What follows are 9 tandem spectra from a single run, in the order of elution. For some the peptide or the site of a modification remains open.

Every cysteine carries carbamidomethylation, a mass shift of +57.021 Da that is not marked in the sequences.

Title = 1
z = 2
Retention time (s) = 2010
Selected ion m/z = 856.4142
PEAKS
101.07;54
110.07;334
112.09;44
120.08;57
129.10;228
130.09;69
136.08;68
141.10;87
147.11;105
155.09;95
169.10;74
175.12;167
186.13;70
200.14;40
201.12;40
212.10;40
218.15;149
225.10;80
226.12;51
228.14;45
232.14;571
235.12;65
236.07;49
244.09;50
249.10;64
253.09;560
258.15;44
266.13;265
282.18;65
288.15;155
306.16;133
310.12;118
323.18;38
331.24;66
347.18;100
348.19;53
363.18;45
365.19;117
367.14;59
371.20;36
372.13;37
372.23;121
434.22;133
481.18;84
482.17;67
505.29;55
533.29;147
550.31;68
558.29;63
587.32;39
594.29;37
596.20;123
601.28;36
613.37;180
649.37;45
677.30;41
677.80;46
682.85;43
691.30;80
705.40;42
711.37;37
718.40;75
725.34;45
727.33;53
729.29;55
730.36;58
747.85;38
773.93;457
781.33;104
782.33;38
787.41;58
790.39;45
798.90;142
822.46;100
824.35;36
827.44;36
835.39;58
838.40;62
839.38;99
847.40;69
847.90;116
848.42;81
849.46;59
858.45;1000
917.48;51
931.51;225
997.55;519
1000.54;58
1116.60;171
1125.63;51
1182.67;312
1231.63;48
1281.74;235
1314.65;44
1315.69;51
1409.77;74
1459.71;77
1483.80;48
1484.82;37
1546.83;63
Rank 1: DHGGNN[+0.9840]GKPNAGNFIAK
Est. probability: 0.98
Ion assignments: imm. H 110.07 | imm. F 120.08 | y1-H2O 129.10 | y1-NH3 130.09 | y1 147.11 | y2-H2O 200.14 | y2-NH3 201.12 | y2 218.15 | a2 225.10 | b2 253.09 | b3 310.12 | y3 331.24 | b4 367.14 | b5 481.18 | b6 596.20 | int. PNAGNF 601.28 | y6 649.37 | b14++ 691.30 | b15++ 747.85 | b8 781.33 | y16-NH3++ 790.39 | y16++ 798.90 | precursor-NH3++ 847.90 | y9 931.51

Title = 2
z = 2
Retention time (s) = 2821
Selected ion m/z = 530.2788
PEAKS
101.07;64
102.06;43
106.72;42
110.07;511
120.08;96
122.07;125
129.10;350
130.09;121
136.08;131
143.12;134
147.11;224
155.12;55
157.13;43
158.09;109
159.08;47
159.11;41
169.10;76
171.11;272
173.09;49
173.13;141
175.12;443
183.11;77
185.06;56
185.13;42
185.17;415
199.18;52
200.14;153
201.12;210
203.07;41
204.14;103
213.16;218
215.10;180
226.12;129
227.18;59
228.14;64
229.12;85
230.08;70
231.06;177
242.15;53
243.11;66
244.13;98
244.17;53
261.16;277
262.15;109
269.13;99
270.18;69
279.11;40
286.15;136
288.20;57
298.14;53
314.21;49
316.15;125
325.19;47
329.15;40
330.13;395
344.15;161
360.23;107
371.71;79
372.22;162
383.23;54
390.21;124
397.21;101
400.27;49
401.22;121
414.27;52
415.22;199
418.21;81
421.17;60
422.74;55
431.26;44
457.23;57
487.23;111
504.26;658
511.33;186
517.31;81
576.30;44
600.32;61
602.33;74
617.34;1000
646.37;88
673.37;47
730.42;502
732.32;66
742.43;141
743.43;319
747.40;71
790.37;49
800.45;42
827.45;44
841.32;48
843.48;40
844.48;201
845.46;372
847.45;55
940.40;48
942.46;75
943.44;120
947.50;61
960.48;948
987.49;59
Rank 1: VN[+0.9840]DILNQSR
Est. probability: 0.99
Ion assignments: imm. Q 101.07 | y1-NH3 158.09 | y1 175.12 | b2 215.10 | y2 262.15 | b3 330.13 | int. N[+0.9840]DI 344.15 | y3 390.21 | int. N[+0.9840]DIL 457.23 | y4-NH3 487.23 | y4 504.26 | y5-NH3 600.32 | y5 617.34 | y6 730.42 | y7 845.46 | y8 960.48

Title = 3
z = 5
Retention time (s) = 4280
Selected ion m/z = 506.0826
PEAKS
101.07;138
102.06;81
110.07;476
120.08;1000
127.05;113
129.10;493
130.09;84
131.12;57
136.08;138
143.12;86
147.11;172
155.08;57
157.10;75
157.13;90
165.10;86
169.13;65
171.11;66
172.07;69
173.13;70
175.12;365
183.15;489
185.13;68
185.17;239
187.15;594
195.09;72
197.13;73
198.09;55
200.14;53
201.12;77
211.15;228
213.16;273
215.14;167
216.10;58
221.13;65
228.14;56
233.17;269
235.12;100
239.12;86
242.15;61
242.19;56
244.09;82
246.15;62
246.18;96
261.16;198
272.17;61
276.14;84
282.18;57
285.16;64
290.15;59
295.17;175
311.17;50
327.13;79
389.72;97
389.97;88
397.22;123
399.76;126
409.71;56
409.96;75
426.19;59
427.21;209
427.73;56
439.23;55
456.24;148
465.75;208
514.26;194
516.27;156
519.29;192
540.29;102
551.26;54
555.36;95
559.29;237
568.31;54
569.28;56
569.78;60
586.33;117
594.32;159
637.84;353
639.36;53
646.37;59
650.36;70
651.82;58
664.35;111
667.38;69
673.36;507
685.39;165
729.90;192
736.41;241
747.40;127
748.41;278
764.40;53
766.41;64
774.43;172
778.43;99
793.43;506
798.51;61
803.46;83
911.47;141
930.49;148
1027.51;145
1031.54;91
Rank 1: LKNETVLGNPLASGVTHGPVIHDR with an M+2 precursor
Est. probability: 0.98
Ion assignments: imm. E 102.06 | imm. H 110.07 | y1 175.12 | int. ASG-H2O 198.09 | int. ASG 216.10 | b2 242.19 | int. PLA 282.18 | int. LGN 285.16 | y2 290.15 | y7++ 397.22 | y3 427.21 | y8++ 465.75 | y9++ 516.27 | y15+++ 519.29 | y4 540.29 | b5-H2O 568.31 | b5 586.33 | y11++ 594.32 | y12++ 637.84 | y5 639.36 | y13-H2O++ 664.35 | b6-H2O 667.38 | y13++ 673.36 | b6 685.39 | y14++ 729.90 | y6 736.41 | y15++ 778.43 | y7 793.43 | y8 930.49 | y9 1031.54

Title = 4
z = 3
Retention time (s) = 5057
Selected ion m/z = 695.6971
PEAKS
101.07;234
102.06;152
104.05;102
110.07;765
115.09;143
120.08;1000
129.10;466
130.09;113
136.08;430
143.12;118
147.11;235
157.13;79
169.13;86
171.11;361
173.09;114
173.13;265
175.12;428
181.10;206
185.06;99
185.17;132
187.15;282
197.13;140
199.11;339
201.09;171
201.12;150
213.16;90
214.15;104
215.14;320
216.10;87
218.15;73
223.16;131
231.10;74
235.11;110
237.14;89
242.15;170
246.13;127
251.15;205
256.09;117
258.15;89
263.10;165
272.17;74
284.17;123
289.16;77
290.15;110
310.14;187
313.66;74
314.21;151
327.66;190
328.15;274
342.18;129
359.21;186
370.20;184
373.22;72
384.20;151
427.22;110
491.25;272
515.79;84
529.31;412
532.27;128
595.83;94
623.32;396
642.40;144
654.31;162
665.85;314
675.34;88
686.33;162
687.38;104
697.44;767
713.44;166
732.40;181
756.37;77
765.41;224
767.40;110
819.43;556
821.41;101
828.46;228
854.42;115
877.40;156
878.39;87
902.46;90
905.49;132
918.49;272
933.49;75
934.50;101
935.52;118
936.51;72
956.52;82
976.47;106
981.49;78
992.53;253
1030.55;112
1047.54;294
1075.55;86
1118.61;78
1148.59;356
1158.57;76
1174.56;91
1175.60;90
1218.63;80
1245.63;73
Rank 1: HLHEHIVDFQDAIGIPSR with an M+1 precursor
Est. probability: 0.99
Ion assignments: imm. Q 101.07 | imm. E 102.06 | imm. H 110.07 | imm. F 120.08 | y1 175.12 | a2 223.16 | int. AIG 242.15 | b2 251.15 | b5++ 327.66 | y3-NH3 342.18 | y3 359.21 | b3-H2O 370.20 | b6++ 384.20 | b8++ 491.25 | y5 529.31 | y6 642.40 | b5 654.31 | b11++ 686.33 | y7 713.44 | b6 767.40 | y8 828.46 | y9 956.52 | b8 981.49 | y11 1218.63

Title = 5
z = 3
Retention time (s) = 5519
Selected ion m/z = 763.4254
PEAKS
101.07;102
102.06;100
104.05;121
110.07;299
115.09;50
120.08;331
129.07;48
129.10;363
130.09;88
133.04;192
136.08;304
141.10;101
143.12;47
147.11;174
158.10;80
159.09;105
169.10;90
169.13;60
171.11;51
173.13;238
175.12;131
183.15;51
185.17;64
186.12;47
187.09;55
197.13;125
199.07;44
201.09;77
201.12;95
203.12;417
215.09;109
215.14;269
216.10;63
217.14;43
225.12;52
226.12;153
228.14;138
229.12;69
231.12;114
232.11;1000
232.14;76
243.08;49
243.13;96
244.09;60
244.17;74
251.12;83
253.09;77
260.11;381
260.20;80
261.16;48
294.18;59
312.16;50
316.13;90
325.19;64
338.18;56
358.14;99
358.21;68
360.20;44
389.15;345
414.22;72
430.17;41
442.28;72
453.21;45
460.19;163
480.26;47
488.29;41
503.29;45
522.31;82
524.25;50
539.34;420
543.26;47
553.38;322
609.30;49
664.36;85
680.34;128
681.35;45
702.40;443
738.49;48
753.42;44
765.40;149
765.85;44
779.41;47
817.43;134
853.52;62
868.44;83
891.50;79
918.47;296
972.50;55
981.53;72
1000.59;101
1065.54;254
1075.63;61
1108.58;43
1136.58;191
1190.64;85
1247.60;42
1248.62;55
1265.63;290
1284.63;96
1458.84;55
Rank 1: MVENNIKPVYVFDGKPPVLK with an M+1 precursor
Est. probability: 0.65
Competing matches: MVENN[+0.9840]IKPVYVFDGKPPVLK (prob. 0.10); MVEN[+0.9840]NIKPVYVFDGKPPVLK (prob. 0.10)
Ion assignments, taking the likeliest candidate: imm. E 102.06 | imm. M 104.05 | imm. F 120.08 | y1-H2O 129.10 | y1-NH3 130.09 | imm. Y 136.08 | y1 147.11 | a2 203.12 | b2 231.12 | y2 260.20 | y5 553.38 | y7 738.49 | y8 853.52 | y9 1000.59 | y13 1458.84

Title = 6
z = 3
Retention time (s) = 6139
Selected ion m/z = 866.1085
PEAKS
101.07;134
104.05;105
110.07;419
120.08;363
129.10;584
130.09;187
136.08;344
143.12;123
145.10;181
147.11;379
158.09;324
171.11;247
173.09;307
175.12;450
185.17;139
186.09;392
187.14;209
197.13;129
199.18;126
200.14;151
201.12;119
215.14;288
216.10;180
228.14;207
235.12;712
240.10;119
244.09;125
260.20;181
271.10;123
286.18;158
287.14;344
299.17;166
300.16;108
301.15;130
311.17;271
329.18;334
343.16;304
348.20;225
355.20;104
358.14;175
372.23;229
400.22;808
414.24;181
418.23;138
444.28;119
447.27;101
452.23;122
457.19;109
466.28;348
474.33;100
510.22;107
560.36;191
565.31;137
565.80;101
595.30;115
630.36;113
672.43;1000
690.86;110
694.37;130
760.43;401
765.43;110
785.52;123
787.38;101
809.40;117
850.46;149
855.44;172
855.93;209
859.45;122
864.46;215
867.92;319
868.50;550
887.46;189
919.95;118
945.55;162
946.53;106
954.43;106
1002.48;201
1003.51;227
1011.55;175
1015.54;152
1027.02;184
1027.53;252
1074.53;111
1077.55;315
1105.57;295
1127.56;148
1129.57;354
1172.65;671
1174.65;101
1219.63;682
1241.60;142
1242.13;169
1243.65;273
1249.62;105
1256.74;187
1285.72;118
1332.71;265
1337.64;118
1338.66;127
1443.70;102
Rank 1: LGGDVTTLEHELAEKDQEVEQVR with an M+1 precursor
Est. probability: 0.99
Ion assignments: imm. Q 101.07 | imm. H 110.07 | a2 143.12 | y1-NH3 158.09 | b2 171.11 | y1 175.12 | a3 200.14 | b3 228.14 | b4 343.16 | y9++ 565.80 | y5 630.36 | y14++ 855.44 | y14++ iso1 855.93 | y7 887.46 | y15++ 919.95 | y8 1002.48 | y17++ 1027.02 | y17++ iso1 1027.53 | y18++ 1077.55 | y22++ 1241.60

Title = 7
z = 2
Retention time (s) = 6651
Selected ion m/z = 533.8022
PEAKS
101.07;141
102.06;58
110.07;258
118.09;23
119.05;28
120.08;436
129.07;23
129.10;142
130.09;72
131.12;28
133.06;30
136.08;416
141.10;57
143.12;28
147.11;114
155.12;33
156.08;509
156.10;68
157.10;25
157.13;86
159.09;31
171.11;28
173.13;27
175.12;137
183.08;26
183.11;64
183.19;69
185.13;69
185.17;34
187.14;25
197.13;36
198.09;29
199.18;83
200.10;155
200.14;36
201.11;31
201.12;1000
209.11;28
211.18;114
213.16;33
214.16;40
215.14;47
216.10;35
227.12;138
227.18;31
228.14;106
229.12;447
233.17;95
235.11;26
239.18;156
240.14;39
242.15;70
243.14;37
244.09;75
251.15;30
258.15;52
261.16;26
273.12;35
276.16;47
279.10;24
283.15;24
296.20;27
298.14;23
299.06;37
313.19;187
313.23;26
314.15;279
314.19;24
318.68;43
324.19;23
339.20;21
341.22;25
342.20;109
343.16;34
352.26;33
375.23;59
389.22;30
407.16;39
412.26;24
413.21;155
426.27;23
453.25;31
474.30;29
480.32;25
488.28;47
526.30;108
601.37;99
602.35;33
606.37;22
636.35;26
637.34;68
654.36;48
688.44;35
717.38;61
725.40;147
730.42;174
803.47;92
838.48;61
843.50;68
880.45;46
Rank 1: DIIAQIVSAH
Est. probability: 0.99
Ion assignments: imm. Q 101.07 | imm. H 110.07 | y1 156.08 | a2 201.12 | y2-H2O 209.11 | y2 227.12 | b2 229.12 | int. VSA-H2O 240.14 | int. VSA 258.15 | int. IAQ 313.19 | y3 314.15 | y6-H2O++ 318.68 | b3-H2O 324.19 | int. QIV 341.22 | b3 342.20 | y4 413.21 | int. IIAQ 426.27 | y5 526.30 | y6-H2O 636.35 | y6-NH3 637.34 | y6 654.36 | y7 725.40 | y8 838.48

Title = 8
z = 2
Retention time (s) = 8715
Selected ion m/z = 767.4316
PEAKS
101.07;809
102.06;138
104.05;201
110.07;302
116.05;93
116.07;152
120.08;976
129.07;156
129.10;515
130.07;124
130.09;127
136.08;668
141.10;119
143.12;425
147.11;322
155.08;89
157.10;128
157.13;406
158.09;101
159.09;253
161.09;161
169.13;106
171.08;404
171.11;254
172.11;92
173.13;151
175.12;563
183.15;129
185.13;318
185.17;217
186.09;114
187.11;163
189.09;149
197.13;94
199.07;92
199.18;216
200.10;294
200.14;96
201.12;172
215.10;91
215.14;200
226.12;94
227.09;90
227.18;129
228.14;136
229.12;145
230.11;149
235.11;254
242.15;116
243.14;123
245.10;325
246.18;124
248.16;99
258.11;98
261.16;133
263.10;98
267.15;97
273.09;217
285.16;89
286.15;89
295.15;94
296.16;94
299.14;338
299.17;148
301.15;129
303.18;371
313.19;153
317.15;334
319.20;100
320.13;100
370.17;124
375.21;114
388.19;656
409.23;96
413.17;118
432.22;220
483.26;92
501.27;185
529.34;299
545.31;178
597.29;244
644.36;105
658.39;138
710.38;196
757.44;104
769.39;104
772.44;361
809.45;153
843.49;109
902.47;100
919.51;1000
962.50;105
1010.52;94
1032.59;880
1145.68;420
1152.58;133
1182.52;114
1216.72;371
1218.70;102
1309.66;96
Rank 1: STQALLFNLLEQR with an M+1 precursor
Est. probability: 0.99
Ion assignments: imm. Q 101.07 | imm. E 102.06 | imm. F 120.08 | y1-NH3 158.09 | a2 161.09 | b2-H2O 171.08 | y1 175.12 | b2 189.09 | b3-H2O 299.14 | int. TQA 301.15 | y2 303.18 | int. QAL 313.19 | b3 317.15 | b4-H2O 370.17 | int. LFN 375.21 | b4 388.19 | y3 432.22 | b5-H2O 483.26 | b5 501.27 | y4 545.31 | y5 658.39 | y6 772.44 | y7-NH3 902.47 | y7 919.51 | y8 1032.59 | y9 1145.68 | y10 1216.72

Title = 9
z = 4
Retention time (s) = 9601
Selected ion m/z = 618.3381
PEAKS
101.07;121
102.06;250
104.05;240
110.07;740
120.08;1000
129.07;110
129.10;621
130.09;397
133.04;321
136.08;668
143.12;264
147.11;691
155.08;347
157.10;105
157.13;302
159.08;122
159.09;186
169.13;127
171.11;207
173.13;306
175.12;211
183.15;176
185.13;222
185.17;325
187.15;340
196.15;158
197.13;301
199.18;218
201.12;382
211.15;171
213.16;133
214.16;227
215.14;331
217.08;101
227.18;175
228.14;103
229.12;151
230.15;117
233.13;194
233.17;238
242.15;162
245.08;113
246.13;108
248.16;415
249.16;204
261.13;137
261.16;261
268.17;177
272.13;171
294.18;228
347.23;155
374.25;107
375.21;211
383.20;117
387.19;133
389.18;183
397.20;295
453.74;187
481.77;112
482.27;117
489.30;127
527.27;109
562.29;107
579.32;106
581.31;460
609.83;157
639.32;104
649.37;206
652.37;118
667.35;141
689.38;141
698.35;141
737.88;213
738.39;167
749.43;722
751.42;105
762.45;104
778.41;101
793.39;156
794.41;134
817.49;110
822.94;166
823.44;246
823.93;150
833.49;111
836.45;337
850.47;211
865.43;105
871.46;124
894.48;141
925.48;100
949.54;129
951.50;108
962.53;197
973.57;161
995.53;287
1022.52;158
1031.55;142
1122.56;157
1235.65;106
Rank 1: IAIVHDIAECLVGDITPYAGITK with an M+1 precursor
Est. probability: 0.99
Ion assignments: imm. E 102.06 | imm. H 110.07 | y1-H2O 129.10 | y1-NH3 130.09 | imm. C(cam) 133.04 | imm. Y 136.08 | y1 147.11 | a2 157.13 | b2 185.13 | y4-NH3++ 201.12 | y2-H2O 230.15 | int. AGI 242.15 | y2 248.16 | int. VGD 272.13 | y7++ 375.21 | int. GDIT 387.19 | int. PYAG 389.18 | b9++ 481.77 | y5 489.30 | b6 649.37 | y6 652.37 | y7 749.43 | b7 762.45 | b8 833.49 | y8 850.47 | b9 962.53 | b10 1122.56 | b11 1235.65

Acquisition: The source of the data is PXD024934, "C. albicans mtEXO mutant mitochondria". Sampled organism(s): Candida albicans. Sample details: material: isolated mitochondria; extract: FASP trypsin digest. Protein cleavage by trypsin. Setup: LTQ Orbitrap Elite, HCD.